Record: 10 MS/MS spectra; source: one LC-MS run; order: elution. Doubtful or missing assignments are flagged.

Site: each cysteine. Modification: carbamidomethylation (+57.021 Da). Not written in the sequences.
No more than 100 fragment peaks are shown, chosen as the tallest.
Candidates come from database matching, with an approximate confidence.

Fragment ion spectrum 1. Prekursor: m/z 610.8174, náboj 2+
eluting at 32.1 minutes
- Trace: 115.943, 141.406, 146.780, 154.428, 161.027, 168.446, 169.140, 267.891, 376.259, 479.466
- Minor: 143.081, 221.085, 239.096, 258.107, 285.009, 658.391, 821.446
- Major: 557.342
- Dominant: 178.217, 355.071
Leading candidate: AAEQYTPK[GG]AK
Chance of being right: 80%
Other contenders: AAEQYTPKAK[GG] (10%)
Peak assignments for the leading candidate: 557.342 y4, 658.391 y5, 821.446 y6, 143.081 b2

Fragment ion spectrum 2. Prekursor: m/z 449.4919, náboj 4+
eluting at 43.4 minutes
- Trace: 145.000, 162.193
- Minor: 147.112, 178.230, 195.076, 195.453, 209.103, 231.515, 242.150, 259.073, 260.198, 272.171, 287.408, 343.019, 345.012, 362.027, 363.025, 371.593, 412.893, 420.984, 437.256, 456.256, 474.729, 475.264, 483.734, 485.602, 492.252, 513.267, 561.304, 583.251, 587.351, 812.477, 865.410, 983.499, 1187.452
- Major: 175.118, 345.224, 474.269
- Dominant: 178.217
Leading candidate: AHERLEETK[GG]LEAVR
Chance of being right: 99%
Peak assignments: 175.118 y1, 345.224 y3, 474.269 y4, 587.351 y5, 209.103 b2, 865.410 b7, 483.734 b8^2, 456.256 y4-H2O, 474.729 b8-H2O^2

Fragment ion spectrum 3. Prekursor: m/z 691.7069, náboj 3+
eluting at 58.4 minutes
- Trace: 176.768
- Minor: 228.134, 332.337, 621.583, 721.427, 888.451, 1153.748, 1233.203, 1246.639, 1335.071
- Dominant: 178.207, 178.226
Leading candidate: GVAIGQTSLTASVTNK[GG]AGQR
Chance of being right: 60%
Other contenders: something else (40%)
Peak assignments: 888.451 y7, 1246.639 y11, 228.134 b3

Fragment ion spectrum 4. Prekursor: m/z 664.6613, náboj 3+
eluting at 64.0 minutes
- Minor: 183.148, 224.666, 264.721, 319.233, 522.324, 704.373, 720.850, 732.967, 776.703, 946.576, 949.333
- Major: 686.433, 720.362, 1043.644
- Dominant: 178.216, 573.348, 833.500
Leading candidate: GSNEEDTDTPLFIGK[GG]VR
Chance of being right: 90%
Peak assignments: 573.348 y4, 686.433 y5, 833.500 y6, 946.576 y7, 1043.644 y8, 522.324 y8^2, 949.333 b9

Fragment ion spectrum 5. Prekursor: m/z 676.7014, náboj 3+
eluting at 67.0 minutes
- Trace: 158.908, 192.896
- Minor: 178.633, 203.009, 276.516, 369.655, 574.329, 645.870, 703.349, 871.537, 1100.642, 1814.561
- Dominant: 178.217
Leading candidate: CTLTNIPQTQALLNK[GG]AK
Chance of being right: 85%
Other contenders: something else (15%)
Peak assignments: 574.329 y4, 871.537 y7, 1100.642 y9, 703.349 b6

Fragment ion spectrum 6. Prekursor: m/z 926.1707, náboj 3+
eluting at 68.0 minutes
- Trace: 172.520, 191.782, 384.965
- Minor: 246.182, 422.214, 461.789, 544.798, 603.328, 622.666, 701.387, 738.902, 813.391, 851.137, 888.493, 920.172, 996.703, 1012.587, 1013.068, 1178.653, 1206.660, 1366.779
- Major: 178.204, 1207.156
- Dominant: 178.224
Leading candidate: LGGHGPSFPLK[GG]GITEQQKEGLEIVK
Chance of being right: 85%
Other contenders: something else (15%)
Peak assignments: 246.182 y2, 701.387 y12^2, 1012.587 y17^2, 1206.660 y21^2, 422.214 b5, 603.328 b11^2, 738.902 b14^2, 920.172 precursor-H2O^3, 1207.156 y21^2 M+1

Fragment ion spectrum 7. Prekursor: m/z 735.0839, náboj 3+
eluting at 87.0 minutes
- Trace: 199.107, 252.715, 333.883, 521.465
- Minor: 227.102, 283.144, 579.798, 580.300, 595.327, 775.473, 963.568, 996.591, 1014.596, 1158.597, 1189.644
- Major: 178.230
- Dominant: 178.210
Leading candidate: LPYK[GG]VLSVPESTPFTAVLK
Chance of being right: 60%
Other contenders: something else (40%)
Peak assignments: 775.473 y7, 963.568 y9, 1189.644 y11, 595.327 y11^2, 1014.596 b8, 996.591 b8-H2O

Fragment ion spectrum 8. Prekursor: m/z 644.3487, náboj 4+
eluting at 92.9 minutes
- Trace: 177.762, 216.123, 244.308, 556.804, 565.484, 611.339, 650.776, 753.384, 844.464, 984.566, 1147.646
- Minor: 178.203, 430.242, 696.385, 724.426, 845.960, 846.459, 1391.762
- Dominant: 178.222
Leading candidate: QLLAEESLPTTPFYFILGK[GG]HR
Chance of being right: 90%
Peak assignments: 611.339 y4, 724.426 y5, 1147.646 y8, 1391.762 y10, 696.385 y10^2, 845.960 y13^2, 753.384 b7-H2O, 846.459 y13^2 M+1

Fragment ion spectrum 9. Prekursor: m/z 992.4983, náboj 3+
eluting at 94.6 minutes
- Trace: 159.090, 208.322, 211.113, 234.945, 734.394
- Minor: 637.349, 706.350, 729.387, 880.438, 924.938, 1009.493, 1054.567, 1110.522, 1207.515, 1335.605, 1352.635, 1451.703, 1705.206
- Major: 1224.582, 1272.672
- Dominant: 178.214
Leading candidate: TNSK[GG]LAPEVLEDLVQNTEFSEQELK
Chance of being right: 90%
Peak assignments: 880.438 y7, 1009.493 y8, 1110.522 y9, 1224.582 y10, 1352.635 y11, 1451.703 y12, 729.387 b6, 1054.567 b9, 706.350 b12^2, 1335.605 y11-NH3

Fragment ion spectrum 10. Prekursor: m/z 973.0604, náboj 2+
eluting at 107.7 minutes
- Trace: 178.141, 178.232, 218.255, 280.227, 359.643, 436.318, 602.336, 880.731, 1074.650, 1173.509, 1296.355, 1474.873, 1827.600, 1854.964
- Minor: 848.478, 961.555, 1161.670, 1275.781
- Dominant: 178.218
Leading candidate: EVIESLLSLLFVQK[GG]GR
Chance of being right: 90%
Peak assignments: 602.336 y4, 848.478 y6, 961.555 y7, 1074.650 y8, 1161.670 y9, 1474.873 y12

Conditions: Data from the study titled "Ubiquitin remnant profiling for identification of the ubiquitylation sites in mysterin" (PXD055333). This sample is of Homo sapiens origin. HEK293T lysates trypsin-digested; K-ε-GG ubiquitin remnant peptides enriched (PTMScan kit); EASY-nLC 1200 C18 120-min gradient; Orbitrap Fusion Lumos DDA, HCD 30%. The peptides come from proteins digested with trypsin. MS/MS on Orbitrap Fusion Lumos, fragmentation by HCD.